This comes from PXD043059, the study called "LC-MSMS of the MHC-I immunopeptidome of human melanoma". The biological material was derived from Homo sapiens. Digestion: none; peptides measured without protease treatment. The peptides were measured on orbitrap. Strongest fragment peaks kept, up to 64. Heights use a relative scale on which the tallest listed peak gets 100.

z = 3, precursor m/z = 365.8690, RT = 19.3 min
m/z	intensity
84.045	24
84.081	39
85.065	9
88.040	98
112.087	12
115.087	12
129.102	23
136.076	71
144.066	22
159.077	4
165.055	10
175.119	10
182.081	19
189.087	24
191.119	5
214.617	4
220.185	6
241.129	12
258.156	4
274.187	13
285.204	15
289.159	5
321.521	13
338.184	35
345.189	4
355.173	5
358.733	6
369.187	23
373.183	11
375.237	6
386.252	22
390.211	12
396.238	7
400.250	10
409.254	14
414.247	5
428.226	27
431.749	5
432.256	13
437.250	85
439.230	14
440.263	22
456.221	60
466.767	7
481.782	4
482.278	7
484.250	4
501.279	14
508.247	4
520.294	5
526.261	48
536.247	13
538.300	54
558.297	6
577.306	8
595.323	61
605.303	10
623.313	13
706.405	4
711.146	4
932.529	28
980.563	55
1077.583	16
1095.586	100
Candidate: DTRKGTVRY, probability 0.99
PTMs: none
Theoretical neutral mass: 1094.5833 Da
Explained intensity: 62%
Bonds covered: 8 of 8
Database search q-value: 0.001
From protein: Nuclear protein localization protein 4 homolog (NPLOC4, Q8TAT6)
Location: 319-327
Precursor neutral mass: 1094.585 Da
Order taken from the database: none
Ion assignments:
1095.586 precursor
88.040 a1
437.250 y3
136.076 Y immonium
595.323 y5
980.563 y8
538.300 y4
84.081 K-NH3 immonium
338.184 y2
189.087 a2
386.252 internal TRK
440.263 y7(2+)
182.081 y1
285.204 internal RK
501.279 b4
112.087 R-NH3 immonium
373.183 b3
577.306 y5-H2O
482.278 y8-NH3(2+)
558.297 b5
414.247 internal GTVR
355.173 b3-H2O
520.294 y4-H2O
289.159 y5-H2O(2+)
431.749 y7-NH3(2+)
345.189 a3
484.250 b4-NH3
258.156 internal TR
481.782 y8-H2O(2+)
159.077 internal GT